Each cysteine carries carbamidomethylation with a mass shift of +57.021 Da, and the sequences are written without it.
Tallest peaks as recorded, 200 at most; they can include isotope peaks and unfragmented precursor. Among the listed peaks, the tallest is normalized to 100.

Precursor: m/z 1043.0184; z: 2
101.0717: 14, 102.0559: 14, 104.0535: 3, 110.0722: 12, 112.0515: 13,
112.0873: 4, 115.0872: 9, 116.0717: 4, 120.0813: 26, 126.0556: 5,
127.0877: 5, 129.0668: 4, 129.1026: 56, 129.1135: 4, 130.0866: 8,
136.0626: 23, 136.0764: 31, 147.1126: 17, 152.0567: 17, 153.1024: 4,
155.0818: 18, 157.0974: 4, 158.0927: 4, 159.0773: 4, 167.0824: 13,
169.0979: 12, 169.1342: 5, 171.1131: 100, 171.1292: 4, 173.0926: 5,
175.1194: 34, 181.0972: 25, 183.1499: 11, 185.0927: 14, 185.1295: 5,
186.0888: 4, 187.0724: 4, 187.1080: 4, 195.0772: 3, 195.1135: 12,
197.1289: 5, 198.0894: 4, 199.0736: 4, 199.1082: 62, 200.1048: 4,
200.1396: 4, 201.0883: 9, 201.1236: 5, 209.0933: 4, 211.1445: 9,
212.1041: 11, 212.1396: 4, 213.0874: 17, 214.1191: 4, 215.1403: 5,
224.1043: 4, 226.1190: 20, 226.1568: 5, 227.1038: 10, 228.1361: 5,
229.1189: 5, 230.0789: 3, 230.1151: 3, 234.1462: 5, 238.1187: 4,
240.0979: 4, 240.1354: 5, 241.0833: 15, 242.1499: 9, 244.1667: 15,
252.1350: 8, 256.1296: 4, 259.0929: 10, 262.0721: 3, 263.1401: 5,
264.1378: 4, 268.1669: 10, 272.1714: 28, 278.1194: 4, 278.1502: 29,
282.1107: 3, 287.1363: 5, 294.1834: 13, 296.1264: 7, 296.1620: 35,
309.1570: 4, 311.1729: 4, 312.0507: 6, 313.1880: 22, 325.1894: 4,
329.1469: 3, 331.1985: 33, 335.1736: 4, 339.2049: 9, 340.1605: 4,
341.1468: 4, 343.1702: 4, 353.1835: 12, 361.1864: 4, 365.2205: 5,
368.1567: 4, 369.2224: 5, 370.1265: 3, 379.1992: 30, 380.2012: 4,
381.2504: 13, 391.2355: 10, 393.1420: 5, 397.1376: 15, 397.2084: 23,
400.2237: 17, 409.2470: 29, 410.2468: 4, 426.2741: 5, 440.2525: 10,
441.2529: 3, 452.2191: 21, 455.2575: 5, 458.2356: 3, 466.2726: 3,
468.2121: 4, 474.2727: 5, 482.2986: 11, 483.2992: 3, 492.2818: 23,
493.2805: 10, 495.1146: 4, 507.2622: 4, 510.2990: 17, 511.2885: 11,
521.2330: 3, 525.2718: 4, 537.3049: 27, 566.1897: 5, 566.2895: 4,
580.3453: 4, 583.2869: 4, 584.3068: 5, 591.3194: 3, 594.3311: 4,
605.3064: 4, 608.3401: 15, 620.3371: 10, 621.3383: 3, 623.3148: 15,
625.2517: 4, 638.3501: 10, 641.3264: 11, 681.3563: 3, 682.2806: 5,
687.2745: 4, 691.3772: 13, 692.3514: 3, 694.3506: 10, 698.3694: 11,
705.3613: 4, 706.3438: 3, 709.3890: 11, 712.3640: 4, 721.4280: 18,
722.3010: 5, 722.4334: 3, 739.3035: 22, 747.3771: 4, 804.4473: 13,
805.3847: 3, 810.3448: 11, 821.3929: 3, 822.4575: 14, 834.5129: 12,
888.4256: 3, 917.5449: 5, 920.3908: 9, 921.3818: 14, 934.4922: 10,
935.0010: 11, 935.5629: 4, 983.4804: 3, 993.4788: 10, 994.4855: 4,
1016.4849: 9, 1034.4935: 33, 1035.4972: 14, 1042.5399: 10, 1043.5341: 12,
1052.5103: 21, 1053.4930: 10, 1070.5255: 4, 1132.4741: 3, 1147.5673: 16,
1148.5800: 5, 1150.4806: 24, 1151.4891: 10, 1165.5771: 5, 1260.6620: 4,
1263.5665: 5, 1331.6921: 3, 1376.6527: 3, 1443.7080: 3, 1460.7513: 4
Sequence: TPPTIQAILPDQAGPSS(+79.97)PSK, probability 95%; or TPPTIQAILPDQAGPS(+79.97)SPSK, probability 5%
Modifications: phosphorylation on S17 | Calculated monoisotopic mass: 2084.0191 Da | Precursor mass error: +1.5 ppm | Backbone bonds with an ion: 14 of 19 | Observed mass: 2084.022 Da
Peak assignments, assuming the first: 171.1131: a2; 199.1082: b2; 129.1026: y1-H2O; 296.1620: b3; 1034.4935: p-NH3(2+); 331.1985: y3; 379.1992: b4-H2O; 409.2470: internal-PPTI; 278.1502: b3-H2O; 537.3049: internal-PPTIQ; 181.0972: b2-H2O; 1150.4806: y11; 492.2818: b5-H2O; 397.2084: b4; 739.3035: y7; 313.1880: y3-H2O; 1052.5103: y11-H3PO4; 226.1190: internal-AGP; 155.0818: internal-GP; 213.0874: internal-PD; 147.1126: y1; 400.2237: y4-H3PO4; 510.2990: b5; 608.3401: internal-PPTIQA; 921.3818: y9-NH3; 185.0927: internal-PS; 822.4575: b8; 101.0717: imm Q; 167.0824: internal-PS-H2O; 691.3772: b7-H2O; 804.4473: b8-H2O; 195.1135: internal-PP; 641.3264: y7-H3PO4; 183.1499: internal-LP-CO; 709.3890: b7; 482.2986: a5; 511.2885: internal-PTIQA; 810.3448: y8; 638.3501: b6; 1151.4891: y11+i; 268.1669: a3; 620.3371: b6-H2O; 440.2525: internal-PTIQ; 493.2805: b5-H2O+i; 211.1445: internal-LP; 242.1499: internal-IQ; 920.3908: y9-H2O; 130.0866: y1-NH3; 197.1289: internal-TI-H2O; 185.1295: internal-AI; 215.1403: internal-TI; 234.1462: y2; 917.5449: b9-H2O; 584.3068: y6-H3PO4; 127.0877: internal-GP-CO; 426.2741: internal-IQAI; 1263.5665: y12; 1165.5771: y12-H3PO4; 682.2806: y6; 341.1468: internal-PDQ; 200.1048: internal-QA; 935.5629: b9; 380.2012: b4-H2O+i; 410.2468: internal-PPTI+i; 157.0974: internal-PS-CO; 712.3640: y8-H3PO4; 583.2869: y12-H3PO4(2+); 129.0668: internal-AG; 692.3514: b7-NH3; 1132.4741: y11-H2O; 983.4804: y19-H2O(2+); 621.3383: b6-H2O+i; 441.2529: internal-PTIQ+i; 1376.6527: y13; 483.2992: a5+i

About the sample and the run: The sample material stems from Neurospora crassa. Experimental condition: strain: FGSC 2489; genotype: wild type; medium: Vogel's salts, pre-grown on 2% sucrose; treatment: D-galacturonic acid + L-rhamnose; dose: 1 mM each; time: 2 minute; extract: IMAC phosphopeptide enrichment. Data acquired on Q Exactive.